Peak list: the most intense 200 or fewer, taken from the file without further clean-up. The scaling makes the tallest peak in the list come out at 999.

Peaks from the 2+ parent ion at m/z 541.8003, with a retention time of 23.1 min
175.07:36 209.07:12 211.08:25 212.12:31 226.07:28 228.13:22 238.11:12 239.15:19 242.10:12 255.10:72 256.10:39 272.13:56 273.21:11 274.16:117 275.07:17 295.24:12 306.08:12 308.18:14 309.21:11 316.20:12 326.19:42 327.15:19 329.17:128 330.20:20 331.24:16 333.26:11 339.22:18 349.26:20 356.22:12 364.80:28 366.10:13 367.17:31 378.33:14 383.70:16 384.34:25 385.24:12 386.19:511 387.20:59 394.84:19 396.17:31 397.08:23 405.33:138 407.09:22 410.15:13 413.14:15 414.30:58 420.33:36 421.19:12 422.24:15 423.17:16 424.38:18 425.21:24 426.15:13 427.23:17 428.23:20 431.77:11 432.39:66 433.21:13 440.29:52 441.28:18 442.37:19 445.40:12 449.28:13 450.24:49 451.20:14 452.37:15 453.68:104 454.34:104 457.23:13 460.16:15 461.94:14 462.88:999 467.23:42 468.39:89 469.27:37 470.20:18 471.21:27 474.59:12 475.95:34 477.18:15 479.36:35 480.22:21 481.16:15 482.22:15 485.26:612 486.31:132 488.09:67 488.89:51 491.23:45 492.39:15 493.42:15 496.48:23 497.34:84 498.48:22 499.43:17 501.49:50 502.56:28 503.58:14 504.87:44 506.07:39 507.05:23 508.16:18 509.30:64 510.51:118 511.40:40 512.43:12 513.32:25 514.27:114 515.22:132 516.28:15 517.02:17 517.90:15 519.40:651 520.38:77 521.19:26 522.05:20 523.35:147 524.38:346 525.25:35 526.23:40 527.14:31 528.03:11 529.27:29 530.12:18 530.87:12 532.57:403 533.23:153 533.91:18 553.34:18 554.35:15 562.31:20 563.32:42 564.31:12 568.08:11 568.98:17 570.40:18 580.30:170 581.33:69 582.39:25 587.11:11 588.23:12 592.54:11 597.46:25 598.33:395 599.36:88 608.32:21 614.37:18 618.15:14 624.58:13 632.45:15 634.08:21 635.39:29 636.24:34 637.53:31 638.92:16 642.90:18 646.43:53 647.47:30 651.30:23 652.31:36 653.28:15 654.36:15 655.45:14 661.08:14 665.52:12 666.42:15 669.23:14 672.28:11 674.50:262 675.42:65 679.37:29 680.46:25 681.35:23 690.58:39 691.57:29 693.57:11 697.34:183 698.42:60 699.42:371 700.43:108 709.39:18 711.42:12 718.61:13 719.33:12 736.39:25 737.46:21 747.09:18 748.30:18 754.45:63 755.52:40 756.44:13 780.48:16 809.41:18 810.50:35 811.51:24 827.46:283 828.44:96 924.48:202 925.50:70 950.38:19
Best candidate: [+57.0215]-TPQTLVGGPR, probable, 85%; or something unlisted, unlikely, 15%
Modifications: carbamidomethylation on the N-terminus | Precursor mass error: -1.8 ppm | Intensity explained: 46% | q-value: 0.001 | Source protein: Putative isocitrate lyase subunit B (aceAb, O07717) | Measured neutral mass: 1081.586 Da | Stretches of unproven order: L5-V6
Fragment assignments: 462.88 = y9++; 485.26 = y5 or b4; 386.19 = y4; 532.57 = parent-H2O++; 598.33 = y6; 699.42 = y7; 827.46 = y8; 924.48 = y9; 697.34 = b6; 580.30 = b5-H2O; 405.33 = y8-H2O++; 329.17 = y3; 700.43 = y7 iso1; 828.44 = y8 iso1; 599.36 = y6 iso1; 255.10 = y2-NH3; 925.50 = y9 iso1; 754.45 = b7; 698.42 = b6 iso1; 387.20 = y4 iso1; 272.13 = y2; 755.52 = b7 iso1; 175.07 = y1; 367.17 = b3-NH3; 679.37 = b6-H2O; 736.39 = b7-H2O; 228.13 = a2

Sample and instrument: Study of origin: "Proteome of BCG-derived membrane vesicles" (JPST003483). The sample material stems from Mycobacterium tuberculosis variant bovis BCG. Experimental condition: strain: BCG; material: membrane vesicles; extract: SDS-PAGE in-gel tryptic digest. Protease: trypsin. What were the spectra measured on? LTQ Orbitrap Velos Pro. Fragment tolerance: 0.5 m/z.